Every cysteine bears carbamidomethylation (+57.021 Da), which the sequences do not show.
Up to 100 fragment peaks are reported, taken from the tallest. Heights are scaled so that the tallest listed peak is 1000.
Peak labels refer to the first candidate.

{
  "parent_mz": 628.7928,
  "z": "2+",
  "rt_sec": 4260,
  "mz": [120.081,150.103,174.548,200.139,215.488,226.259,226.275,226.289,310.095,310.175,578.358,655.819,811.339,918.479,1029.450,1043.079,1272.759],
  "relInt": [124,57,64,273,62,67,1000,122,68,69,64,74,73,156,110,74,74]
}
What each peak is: y2+ (310.175) | y7+ (811.339) | y9+ (1029.450) | a2+ (200.139) | imm. F (120.081)
Sequences that fit:
1. NLFADADAEYK (prob. 90%)
Mods: none; Elemental formula: C56H81N13O20; Explained intensity: 26%; Bond coverage: 3 of 10; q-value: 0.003; Species: Chlamydomonas reinhardtii; Neutral mass: 1255.571 Da; Residues the ladder does not order: N1-L2, F3-A4, D5-E9, Y10-K11

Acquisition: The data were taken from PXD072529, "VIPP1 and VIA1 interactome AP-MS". The study covers Synechocystis sp. PCC 6803 and Chlamydomonas reinhardtii. Experimental condition: extract: co-immunoprecipitation eluate, in-gel trypsin digest. Protease: trypsin. Spectra were acquired by HCD fragmentation.